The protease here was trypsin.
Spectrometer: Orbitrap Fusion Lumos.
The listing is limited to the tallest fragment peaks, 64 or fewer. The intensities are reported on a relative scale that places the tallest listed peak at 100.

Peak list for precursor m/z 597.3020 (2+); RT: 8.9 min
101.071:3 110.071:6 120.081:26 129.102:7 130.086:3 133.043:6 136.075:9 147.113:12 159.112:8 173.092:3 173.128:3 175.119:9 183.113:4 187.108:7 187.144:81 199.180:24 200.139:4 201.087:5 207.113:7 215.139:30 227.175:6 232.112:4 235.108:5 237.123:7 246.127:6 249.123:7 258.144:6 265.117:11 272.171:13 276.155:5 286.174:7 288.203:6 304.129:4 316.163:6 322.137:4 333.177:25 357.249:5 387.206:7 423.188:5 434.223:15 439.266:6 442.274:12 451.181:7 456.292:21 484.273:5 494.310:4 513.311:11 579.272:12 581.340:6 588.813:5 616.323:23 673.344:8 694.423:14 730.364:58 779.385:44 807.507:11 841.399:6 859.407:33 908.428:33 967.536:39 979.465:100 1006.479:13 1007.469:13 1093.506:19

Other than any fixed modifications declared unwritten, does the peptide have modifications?
Yes, this peptide carries carbamidomethylation on C6.

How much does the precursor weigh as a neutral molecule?
1192.589 Da, the result of (m/z minus 1.00728) times 2.

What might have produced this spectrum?
TLAEYC[Carbamidomethyl]PALR, 99%

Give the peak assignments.
175.119,y1
288.203,y2
456.292,y4
616.323,y5
779.385,y6
908.428,y7
979.465,y8
215.139,b2
286.174,b3
439.266,y4-NH3
187.144,a2
173.092,AE-CO internal
201.087,AE internal
133.043,C(cam) immonium
136.075,Y immonium

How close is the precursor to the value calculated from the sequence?
By calculation the m/z is 597.3028, which means an error of -1.3 ppm.

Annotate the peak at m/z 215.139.
At m/z 215.139 the ion is b2, which denotes the first 2 residues (TL), charge 1+.

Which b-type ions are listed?
b2 and b3.

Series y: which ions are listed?
y1, y2, y4, y5, y6, y7 and y8.